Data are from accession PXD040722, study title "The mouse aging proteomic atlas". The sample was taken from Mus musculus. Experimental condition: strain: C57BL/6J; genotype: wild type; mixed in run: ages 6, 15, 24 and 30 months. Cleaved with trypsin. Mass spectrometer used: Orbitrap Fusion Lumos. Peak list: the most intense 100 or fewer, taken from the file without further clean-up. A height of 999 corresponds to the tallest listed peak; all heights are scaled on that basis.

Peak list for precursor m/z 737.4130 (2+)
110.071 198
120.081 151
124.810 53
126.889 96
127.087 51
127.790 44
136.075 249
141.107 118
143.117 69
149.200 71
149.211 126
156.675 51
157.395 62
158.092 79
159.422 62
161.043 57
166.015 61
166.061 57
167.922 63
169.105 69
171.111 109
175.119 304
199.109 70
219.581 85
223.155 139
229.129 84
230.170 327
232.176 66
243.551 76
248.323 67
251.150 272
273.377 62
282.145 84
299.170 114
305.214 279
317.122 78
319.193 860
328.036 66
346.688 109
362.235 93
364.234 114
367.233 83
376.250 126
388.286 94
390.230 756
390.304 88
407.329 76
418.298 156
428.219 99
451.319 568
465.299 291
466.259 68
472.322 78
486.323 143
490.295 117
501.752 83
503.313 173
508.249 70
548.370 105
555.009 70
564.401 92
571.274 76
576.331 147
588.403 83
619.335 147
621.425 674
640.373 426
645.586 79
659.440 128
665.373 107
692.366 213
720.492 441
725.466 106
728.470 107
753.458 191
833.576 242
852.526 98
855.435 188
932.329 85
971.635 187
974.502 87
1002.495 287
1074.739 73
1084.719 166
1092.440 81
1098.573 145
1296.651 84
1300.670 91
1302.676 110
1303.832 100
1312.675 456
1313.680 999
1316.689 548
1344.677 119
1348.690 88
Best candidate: [+304.2071]-ANW[+15.9949]YFLLAR
Posterior probability: 40%
Not ruled out: something else [60%]
Explained peaks: 120.08 is imm. F | 136.08 is imm. Y | 158.09 is y1-NH3 | 175.12 is y1 | 229.13 is y2-NH3 | 305.21 is whole tag | 376.25 is b1 | 472.32 is y4 | 490.30 is b2 | 692.37 is b3 | 855.44 is b4 | 974.50 is a5 | 1002.50 is b5 | 1098.57 is y8